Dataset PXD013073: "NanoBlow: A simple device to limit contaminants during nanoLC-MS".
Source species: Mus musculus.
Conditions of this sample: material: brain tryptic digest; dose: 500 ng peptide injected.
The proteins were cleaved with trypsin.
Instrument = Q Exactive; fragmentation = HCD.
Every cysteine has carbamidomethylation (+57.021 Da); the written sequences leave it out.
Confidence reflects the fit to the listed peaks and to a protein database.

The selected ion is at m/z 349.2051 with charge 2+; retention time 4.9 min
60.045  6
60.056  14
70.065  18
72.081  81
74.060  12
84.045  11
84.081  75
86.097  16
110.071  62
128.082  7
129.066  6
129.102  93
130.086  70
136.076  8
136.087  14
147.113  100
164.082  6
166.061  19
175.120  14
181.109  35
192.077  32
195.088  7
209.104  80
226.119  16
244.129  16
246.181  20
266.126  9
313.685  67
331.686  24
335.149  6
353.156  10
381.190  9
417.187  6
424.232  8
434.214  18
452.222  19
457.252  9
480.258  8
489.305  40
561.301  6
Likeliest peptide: AHGSVVK
Match confidence: 0.99
Other possibilities: -
Modifications: none
Monoisotopic mass: 696.3919 Da
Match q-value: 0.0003
Measured neutral mass: 696.396 Da
Residues the ladder does not order: none
Peaks accounted for: 60.045: imm(S); 72.081: imm(V); 84.081: imm(K-NH3); 110.071: imm(H); 129.102: y1-H2O; 130.086: y1-NH3; 147.113: y1; 181.109: a2; 195.088: int. HG; 209.104: b2; 226.119: int. GSV-H2O; 244.129: int. GSV; 246.181: y2; 266.126: b3; 313.685: y6^2; 335.149: b4-H2O; 353.156: b4; 381.190: int. HGSV; 424.232: a5; 434.214: b5-H2O; 452.222: b5; 489.305: y5